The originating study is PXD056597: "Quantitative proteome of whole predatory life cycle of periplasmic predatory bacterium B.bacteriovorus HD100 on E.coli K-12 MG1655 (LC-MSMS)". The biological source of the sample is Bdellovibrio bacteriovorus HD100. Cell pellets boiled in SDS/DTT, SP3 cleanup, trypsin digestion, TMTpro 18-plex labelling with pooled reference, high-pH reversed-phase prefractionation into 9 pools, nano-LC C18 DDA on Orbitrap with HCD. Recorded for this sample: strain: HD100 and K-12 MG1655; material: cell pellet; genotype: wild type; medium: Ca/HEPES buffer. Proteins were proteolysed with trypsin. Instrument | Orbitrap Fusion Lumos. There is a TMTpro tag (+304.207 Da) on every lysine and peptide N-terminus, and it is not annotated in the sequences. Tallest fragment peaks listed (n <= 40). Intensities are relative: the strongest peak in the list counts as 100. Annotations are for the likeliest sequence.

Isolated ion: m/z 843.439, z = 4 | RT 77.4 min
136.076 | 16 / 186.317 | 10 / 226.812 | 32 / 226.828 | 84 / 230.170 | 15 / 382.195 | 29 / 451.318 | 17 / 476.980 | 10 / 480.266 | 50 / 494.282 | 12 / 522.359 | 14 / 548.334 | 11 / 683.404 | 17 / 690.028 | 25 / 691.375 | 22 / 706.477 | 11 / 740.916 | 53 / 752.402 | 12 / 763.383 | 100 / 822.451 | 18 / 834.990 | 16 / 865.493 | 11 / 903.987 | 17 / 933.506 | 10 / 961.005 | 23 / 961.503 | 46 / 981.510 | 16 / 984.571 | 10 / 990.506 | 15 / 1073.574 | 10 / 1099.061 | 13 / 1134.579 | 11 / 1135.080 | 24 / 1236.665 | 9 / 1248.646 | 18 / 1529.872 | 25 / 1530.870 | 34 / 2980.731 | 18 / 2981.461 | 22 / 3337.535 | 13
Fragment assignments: 136.08: imm Y, 382.20: y7^2, 480.27: y4, 548.33: int KD, 683.40: b7^2, 691.38: b4, 740.92: b8^2, 763.38: y7, 822.45: b9^2, 903.99: b10^2, 933.51: b6, 961.01: b11^2, 961.50: b11^2 M+1, 990.51: y9, 1099.06: b13^2, 1134.58: b14^2, 1135.08: b14^2 M+1
Top candidate: TGPMIEKDYYNFEALNIPADHPAR (confident, 99%)
Matched intensity: 52% | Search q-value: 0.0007 | Protein's organism: Bdellovibrio bacteriovorus | Residues the ladder does not order: T1-M4, I5-E6, F12-E13, N16-I17, P18-D20, H21-R24